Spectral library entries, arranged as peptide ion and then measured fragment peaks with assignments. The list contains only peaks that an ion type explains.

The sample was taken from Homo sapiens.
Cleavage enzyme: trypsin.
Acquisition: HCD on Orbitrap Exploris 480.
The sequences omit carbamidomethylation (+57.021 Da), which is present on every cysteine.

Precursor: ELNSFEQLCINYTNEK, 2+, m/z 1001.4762
339.17	362	b3-H2O
390.20	308	y3
491.25	483	y4
768.35	666	y6
881.44	303	y7
1041.47	999	y8
1154.55	640	y9
1282.61	394	y10
1411.66	557	y11
Match confidence: fairly confident

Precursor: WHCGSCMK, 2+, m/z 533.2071
129.10	580	y1-H2O
130.09	290	y1-NH3
133.04	149	C(cam) immonium
147.11	405	y1
159.09	555	W immonium
278.15	143	y2
296.15	106	a2
305.09	99	internal CGS
324.15	691	b2
440.17	779	y7^2+
524.69	476	precursor-NH3^2+
582.24	286	y5
742.27	999	y6
879.33	215	y7
Match confidence: confident

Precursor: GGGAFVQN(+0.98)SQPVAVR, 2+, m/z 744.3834
172.07	165	b3
215.11	175	a4
243.11	266	b4
362.18	296	a5
390.18	272	b5
541.35	477	y5
756.44	442	y7
871.46	587	y8
982.50	187	y9-NH3
999.52	999	y9
1098.59	520	y10
1245.65	180	y11
Match confidence: confident